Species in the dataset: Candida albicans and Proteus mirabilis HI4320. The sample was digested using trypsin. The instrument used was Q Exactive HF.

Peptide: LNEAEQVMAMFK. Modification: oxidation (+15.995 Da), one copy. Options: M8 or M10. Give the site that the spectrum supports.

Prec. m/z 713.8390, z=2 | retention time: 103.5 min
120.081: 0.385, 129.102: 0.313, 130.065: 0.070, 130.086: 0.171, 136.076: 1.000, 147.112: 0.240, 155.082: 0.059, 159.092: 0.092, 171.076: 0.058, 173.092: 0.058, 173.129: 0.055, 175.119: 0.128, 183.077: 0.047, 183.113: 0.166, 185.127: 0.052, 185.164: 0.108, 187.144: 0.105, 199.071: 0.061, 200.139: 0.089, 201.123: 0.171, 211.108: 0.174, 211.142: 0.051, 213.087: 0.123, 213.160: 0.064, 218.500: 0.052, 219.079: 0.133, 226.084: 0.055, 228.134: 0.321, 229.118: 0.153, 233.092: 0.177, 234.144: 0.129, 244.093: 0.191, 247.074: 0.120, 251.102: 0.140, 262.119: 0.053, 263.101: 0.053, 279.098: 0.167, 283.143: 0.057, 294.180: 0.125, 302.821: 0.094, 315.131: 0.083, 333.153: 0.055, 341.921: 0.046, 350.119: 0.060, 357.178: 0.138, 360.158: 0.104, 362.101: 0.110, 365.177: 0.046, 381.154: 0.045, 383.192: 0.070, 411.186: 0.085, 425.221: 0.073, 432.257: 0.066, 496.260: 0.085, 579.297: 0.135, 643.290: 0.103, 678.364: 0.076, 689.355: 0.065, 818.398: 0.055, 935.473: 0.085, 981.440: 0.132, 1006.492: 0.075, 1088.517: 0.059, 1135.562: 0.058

It is on M8, making the peptide LNEAEQVM(+15.99)AMFK. The evidence from y3 at 425.221 and y4 at 496.260 fits M8 and not M10.

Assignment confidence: 0.99
Identified fragments: 120.08 (immonium F), 129.10 (y1-H2O), 130.09 (y1-NH3), 147.11 (y1), 200.14 (a2), 211.11 (b2-NH3), 228.13 (b2), 294.18 (y2), 315.13 (int. NEA), 350.12 (int. M(+15.99)AM), 357.18 (b3), 411.19 (b4-NH3), 425.22 (y3), 496.26 (y4), 579.30 (y5-CH4SO), 643.29 (y5), 678.36 (y6-CH4SO), 981.44 (y8-H2O)